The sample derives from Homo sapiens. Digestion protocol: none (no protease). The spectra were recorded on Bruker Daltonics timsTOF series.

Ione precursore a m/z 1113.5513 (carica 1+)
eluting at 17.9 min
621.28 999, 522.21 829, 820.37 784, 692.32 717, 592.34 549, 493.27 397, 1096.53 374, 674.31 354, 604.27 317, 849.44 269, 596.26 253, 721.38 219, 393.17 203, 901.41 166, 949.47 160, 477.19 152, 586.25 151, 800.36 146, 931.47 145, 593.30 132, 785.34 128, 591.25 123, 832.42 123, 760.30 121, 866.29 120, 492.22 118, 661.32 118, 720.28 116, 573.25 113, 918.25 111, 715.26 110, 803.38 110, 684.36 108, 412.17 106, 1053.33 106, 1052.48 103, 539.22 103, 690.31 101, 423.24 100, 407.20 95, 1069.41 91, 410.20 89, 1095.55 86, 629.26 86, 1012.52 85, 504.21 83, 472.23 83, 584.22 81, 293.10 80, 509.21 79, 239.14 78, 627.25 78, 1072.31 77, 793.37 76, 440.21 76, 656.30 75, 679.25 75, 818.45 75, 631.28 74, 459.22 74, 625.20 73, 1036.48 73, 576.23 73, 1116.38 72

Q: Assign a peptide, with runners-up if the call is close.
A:
* TYQEVAQKF (prob. 99%)

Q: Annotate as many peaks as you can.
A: b3 at 393.17 | y4 at 493.27 | b4-18 at 504.21 | b4 at 522.21 | y5 at 592.34 | b5 at 621.28 | b6-18 at 674.31 | b6 at 692.32 | y6 at 721.38 | b7 at 820.37 | y7-17 at 832.42 | y7 at 849.44 | prec-18 at 1095.55 | prec-17 at 1096.53

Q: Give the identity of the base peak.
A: m/z 621.28, ion b5, the first 5 residues (TYQEV), charge 1+.